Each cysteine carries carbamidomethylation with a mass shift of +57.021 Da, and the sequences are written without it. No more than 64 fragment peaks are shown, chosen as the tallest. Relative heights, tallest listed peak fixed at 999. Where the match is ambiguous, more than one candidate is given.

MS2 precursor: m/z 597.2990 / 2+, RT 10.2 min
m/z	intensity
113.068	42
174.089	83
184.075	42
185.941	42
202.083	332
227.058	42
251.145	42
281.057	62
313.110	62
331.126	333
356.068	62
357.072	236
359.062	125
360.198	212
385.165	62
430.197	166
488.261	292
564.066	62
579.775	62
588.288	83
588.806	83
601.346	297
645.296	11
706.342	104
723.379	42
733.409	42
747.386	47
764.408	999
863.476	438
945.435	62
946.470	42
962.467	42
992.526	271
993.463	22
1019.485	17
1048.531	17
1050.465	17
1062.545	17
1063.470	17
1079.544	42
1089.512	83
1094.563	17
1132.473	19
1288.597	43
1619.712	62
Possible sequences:
- NSEVYLQQGR [0.99]
Precursor error: -0.2 ppm; Intensity explained: 74%; Cleavages seen: 9 of 9; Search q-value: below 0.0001; Order taken from the database: none
Fragment annotation:
y6: 764.408
y7: 863.476
b3: 331.126
b2: 202.083
y5: 601.346
y4: 488.261
y8: 992.526
y3: 360.198
b4: 430.197
b6: 706.342
a2: 174.089
parent-H2O 2+: 588.288
b8-NH3: 945.435
b3-H2O: 313.110
y6-NH3: 747.386
b2-H2O: 184.075
b8: 962.467
y9: 1079.544
b9: 1019.485
y9-NH3: 1062.545

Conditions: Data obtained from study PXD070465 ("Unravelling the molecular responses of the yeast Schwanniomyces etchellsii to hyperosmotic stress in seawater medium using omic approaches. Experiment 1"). Sample details: organism: Schwanniomyces etchellsii; strain: CECT 11406; material: yeast cells. Digested with trypsin. For these measurements the instrument was TripleTOF 6600+.